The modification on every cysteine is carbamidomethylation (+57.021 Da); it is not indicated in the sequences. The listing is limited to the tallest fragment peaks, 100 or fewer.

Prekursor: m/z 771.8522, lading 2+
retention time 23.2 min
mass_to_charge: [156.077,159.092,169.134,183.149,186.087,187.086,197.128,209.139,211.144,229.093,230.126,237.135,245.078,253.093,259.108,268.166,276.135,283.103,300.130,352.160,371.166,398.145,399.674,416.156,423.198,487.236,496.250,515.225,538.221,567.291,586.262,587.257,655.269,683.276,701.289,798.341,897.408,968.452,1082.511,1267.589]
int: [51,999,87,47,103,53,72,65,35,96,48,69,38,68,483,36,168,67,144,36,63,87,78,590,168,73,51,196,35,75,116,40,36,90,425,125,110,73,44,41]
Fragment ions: 276.135 y2 +WA, 416.156 b3 +YDH, 515.225 b4 +V, 586.262 b5 +A, 701.289 b6 +D, 798.341 b7 +P, 399.674 b7++, 897.408 b8 +V, 968.452 b9 +A, 398.145 b3-H2O, 683.276 b6-H2O, 169.134 internal PV-CO, 186.087 internal AN, 197.128 internal PV, 209.139 internal HV-CO, 229.093 internal NN, 237.135 internal HV, 253.093 internal DH, 268.166 internal PVA, 300.130 internal ANN, 352.160 internal DHV, 371.166 internal ANNA, 423.198 internal DHVA, 496.250 internal PVANN, 567.291 internal PVANNA, 159.092 imm W
Candidate sequences: {"YDHVADPVANNAWA": "99%"}
Modified residues: none | Calculated mass: 1541.6899 Da | Backbone bonds with an ion: 8 of 13 | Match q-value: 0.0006 | Observed mass: 1541.690 Da

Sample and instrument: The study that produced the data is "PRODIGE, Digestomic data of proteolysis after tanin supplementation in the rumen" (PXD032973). Biological source: Medicago x varia. Proteolytic digestion was not part of the sample preparation.